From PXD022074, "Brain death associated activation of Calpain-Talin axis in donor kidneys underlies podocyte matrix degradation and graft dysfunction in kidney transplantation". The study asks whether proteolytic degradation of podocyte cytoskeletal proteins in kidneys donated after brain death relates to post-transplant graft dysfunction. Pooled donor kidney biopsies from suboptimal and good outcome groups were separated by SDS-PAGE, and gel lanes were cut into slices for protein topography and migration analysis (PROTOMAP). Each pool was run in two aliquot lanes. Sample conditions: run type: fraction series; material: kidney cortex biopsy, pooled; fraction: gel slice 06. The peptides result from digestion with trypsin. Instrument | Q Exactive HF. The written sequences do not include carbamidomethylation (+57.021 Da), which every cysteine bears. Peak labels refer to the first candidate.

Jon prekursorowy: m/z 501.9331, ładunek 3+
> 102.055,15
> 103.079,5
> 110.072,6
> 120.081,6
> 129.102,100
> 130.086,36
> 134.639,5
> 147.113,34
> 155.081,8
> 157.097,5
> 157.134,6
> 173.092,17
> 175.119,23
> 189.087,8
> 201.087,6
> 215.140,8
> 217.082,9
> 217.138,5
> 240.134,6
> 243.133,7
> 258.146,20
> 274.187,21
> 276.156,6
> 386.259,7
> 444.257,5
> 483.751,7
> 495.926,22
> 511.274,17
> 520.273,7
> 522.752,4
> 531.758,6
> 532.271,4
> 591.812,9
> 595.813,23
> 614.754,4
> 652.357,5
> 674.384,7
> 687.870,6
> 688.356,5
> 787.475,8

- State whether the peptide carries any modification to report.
  No.

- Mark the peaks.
  129.102 → y_1-H2O
130.086 → y_1-NH3
147.113 → y_1
595.813 → y_9^2
495.926 → precursor-H2O^3
258.146 → y_2-H2O
173.092 → a_2
102.055 → a_1
215.140 → int. LE-CO
483.751 → b_8-H2O^2
520.273 → y_4
243.133 → int. LE
687.870 → y_11^2
531.758 → y_8^2
201.087 → b_2
276.156 → y_2
652.357 → y_10^2
522.752 → y_8-H2O^2

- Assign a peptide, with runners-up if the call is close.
  EALKQREEMLEK 0.99